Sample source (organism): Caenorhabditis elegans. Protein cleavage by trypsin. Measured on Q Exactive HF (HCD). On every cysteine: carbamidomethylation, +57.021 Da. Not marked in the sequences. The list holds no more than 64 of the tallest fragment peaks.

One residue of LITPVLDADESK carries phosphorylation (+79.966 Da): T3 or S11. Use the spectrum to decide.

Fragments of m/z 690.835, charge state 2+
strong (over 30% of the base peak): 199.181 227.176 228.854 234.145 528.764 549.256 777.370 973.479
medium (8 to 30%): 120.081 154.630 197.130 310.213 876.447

Supporting ion data: y5+ at 549.256, y7+ at 777.370 and y9+ at 973.479. Fit: T3, not S11. Position of the modification: T3. Written out: LIT(ph)PVLDADESK.

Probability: 0.99
Fragment assignments: internal PV 197.130, a2+ 199.181, b2+ 227.176, y2+ 234.145, b3-H3PO4+ 310.213, y10-H3PO4++ 528.764, y5+ 549.256, y7+ 777.370, y8+ 876.447, y9+ 973.479